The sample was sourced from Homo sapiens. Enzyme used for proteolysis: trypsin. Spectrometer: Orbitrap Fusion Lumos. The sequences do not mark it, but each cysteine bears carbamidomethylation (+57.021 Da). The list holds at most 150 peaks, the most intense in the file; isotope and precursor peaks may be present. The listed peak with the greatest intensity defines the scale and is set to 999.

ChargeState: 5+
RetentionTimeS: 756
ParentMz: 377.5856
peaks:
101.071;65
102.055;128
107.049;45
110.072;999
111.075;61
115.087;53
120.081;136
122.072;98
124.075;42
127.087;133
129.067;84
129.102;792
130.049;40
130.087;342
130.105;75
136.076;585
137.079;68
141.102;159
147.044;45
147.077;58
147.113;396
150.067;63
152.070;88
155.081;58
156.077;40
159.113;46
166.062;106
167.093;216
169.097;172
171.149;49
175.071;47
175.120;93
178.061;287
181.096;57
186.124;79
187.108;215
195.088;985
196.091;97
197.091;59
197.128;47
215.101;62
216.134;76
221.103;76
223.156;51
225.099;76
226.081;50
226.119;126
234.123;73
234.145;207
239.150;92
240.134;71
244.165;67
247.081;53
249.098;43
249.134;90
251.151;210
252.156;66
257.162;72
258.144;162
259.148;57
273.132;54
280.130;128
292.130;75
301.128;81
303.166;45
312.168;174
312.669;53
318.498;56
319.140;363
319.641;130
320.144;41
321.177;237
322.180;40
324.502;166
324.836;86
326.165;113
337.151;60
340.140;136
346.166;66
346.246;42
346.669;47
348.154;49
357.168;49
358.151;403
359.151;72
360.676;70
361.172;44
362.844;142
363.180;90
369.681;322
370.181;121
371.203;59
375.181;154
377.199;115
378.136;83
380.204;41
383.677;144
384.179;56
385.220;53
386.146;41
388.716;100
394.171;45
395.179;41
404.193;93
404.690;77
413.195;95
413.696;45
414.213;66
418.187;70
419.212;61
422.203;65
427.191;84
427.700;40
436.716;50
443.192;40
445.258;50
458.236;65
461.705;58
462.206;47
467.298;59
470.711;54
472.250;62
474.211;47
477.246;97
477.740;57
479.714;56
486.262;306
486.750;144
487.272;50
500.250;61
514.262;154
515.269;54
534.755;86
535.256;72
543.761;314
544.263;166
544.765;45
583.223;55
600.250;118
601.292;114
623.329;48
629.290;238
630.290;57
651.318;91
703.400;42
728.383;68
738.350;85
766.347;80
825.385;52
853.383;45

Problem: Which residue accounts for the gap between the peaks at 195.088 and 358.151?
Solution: That is a gap of 163.063, so it matches tyrosine (Y) (residue mass 163.063).

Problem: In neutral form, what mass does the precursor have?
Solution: It comes to 1882.892 Da, via (m/z − 1.00728) × 5.

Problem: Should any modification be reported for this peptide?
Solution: No reportable modification.

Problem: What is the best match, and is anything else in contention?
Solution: GHYQNVVDVREEHSSK [99%]

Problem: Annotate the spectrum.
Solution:
110.072  H immonium
195.088  b2
129.102  y1-H2O
136.076  Y immonium
358.151  b3
147.113  y1
130.087  y1-NH3
543.761  y9++
321.177  y3
167.093  a2
234.145  y2
324.502  y8+++
544.263  y9++ 13C
514.262  VREE internal
362.844  y9+++
340.140  b3-H2O
102.055  E immonium
600.250  b5
196.091  b2 13C
477.246  y8-H2O++
363.180  y9+++ 13C
534.755  y9-H2O++
324.836  y8+++ 13C
216.134  y2-H2O
130.105  y1-H2O 13C
535.256  y9-H2O++ 13C
137.079  Y immonium 13C
101.071  Q immonium
458.236  y4
500.250  DVRE internal
111.075  H immonium 13C
371.203  DVR internal
477.740  y8-NH3++
583.223  b5-NH3
515.269  VREE internal 13C
385.220  VRE internal
436.716  y7++
303.166  y3-H2O
544.765  y9++ 13C2
322.180  y3 13C

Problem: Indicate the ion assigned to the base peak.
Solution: m/z 110.072 represents H immonium, namely the immonium ion of histidine.

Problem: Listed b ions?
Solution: b2, b3 and b5.